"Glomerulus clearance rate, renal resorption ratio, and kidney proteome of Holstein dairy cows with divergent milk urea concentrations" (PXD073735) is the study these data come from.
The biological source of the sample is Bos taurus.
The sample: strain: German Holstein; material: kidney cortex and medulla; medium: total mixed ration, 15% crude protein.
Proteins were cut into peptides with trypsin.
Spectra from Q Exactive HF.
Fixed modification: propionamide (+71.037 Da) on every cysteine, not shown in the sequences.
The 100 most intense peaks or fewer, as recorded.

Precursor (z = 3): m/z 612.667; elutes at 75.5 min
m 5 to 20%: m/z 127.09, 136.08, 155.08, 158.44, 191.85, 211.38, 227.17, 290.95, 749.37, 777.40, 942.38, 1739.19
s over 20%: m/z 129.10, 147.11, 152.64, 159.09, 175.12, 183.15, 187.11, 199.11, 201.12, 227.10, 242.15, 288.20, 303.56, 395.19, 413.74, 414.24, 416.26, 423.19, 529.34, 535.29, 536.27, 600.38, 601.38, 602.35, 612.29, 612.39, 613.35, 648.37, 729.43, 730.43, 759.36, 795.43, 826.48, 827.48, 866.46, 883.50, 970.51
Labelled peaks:
- 175.12: y1+ +R
- 288.20: y2+ +I
- 416.26: y3+ +Q
- 529.34: y4+ +I
- 600.38: y5+ +A
- 729.43: y6+ +E
- 826.48: y7+ +P
- 413.74: y7++
- 883.50: y8+ +G
- 795.43: b7+
- 866.46: b8+ +A
- 423.19: b4-NH3+
- 535.29: b5-H2O+
- 536.27: b5-NH3+
- 648.37: b6-H2O+
- 127.09: internal GP-CO
- 155.08: internal GP
- 199.11: internal PE-CO
- 227.10: internal PE
- 227.17: internal IL
- 242.15: internal IQ
- 601.38: y5+ iso1
- 827.48: y7+ iso1
Assignment: QPDVILEASGPEAIQIR [confident]
PTMs: none; Intensity explained: 51%; Bond coverage: 10 of 16; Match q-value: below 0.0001; From protein: Utrophin (UTRN, A0AAA9TJR2); Residues: 1936-1952; Species: Bos taurus; Residues the ladder does not order: Q1-E7